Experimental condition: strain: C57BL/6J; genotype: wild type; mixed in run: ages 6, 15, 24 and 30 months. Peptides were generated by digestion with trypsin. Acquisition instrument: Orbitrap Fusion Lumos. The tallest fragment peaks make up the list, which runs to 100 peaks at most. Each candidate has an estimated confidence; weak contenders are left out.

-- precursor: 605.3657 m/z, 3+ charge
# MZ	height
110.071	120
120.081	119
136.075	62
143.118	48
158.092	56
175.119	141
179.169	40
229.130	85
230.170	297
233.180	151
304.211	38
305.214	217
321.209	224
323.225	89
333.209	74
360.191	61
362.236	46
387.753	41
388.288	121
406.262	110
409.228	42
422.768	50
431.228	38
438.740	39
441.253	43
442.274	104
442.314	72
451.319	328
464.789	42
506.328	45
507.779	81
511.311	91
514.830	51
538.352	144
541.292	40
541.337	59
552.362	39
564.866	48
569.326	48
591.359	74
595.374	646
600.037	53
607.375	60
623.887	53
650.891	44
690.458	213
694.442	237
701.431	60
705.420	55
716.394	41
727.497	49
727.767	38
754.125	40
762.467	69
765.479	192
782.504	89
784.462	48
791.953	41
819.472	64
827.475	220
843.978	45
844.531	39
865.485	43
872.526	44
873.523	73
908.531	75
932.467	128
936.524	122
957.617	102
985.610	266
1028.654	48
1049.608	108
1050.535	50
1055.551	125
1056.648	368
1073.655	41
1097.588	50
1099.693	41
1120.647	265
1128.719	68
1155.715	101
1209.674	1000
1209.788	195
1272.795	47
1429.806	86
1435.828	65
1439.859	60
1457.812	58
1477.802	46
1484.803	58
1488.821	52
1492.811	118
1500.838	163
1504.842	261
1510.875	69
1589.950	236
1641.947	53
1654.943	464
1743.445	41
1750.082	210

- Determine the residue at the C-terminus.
  K = lysine.

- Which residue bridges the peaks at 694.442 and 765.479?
  The match is alanine (A): gap 71.037, residue mass 71.037.

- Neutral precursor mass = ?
  The expression (m/z − 1.00728) × 3 evaluates to 1813.075 Da.

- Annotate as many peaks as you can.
  595.374	y3
1056.648	b8-CH4SO
451.319	y1
985.610	b7-CH4SO
1120.647	b8
694.442	y4
305.214	intact tag
765.479	y5
538.352	y2
936.524	b6
1049.608	b7
1155.715	b9-CH4SO
908.531	a6
701.431	b4-NH3
872.526	b6-CH4SO
865.485	b5

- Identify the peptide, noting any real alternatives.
  - (+304.21)-RGSIM(+15.99)ALAVGSK(+304.21) 0.99

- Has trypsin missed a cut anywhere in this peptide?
  1 left uncut: after R1.

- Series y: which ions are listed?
  y1, y2, y3, y4 and y5.